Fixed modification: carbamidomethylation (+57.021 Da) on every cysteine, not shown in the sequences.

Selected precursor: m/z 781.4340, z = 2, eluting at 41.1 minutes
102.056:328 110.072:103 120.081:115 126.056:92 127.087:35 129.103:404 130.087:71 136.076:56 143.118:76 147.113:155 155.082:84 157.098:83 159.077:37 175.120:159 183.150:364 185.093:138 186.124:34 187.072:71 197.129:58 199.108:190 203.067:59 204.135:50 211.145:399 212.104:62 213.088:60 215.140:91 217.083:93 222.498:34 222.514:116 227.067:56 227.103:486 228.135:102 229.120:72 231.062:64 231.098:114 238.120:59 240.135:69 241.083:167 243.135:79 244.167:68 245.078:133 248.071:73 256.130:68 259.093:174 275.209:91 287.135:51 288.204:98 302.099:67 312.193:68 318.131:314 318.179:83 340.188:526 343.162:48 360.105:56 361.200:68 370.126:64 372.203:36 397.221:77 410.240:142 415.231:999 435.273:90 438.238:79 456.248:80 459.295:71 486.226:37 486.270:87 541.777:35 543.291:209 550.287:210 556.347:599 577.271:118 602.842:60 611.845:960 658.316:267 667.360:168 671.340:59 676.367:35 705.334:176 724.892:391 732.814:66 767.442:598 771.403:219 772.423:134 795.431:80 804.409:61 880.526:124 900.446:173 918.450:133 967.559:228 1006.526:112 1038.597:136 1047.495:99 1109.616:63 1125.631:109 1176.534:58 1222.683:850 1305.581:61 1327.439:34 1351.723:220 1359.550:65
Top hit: LPEPSASLPNPPSKK - very strong, 99%
Modified residues: none | Elemental formula: C70H116N18O22 | Monoisotopic mass: 1560.8512 Da | Mass error: +1.5 ppm | Cleavages seen: 12 of 14 | From protein: Ribonuclease H2 subunit B (RNASEH2B, Q5TBB1) | Location: 234-248 | Neutral mass: 1560.853 Da | Residues the ladder does not order: P9-N10, P12-S13
Explained peaks: 147.11: y1; 275.21: y2; 459.30: y4; 556.35: y5; 767.44: y7; 880.53: y8; 967.56: y9; 1038.60: y10; 1125.63: y11; 1222.68: y12; 611.85: y12 2+; 1351.72: y13; 676.37: y13 2+; 724.89: y14 2+; 211.15: b2; 340.19: b3; 795.43: b8; 1006.53: b10; 129.10: y1-H2O; 130.09: y1-NH3; 602.84: y12-H2O 2+; 667.36: y13-H2O 2+; 183.15: a2; 312.19: a3; 772.42: p-H2O 2+; 157.10: int. PS-CO; 159.08: int. SA; 185.09: int. PS; 199.11: int. PE-CO; 212.10: int. PN; 227.10: int. PE; 238.12: int. PSA-H2O; 256.13: int. PSA; 343.16: int. PSAS; 410.24: int. PPSK; 456.25: int. PSASL; 102.06: immonium E

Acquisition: Sample species: Homo sapiens. Experimental condition: material: bladder tissue; method: LC-MS/MS, Q Exactive HF. The protease here was trypsin. The fragments were produced by HCD.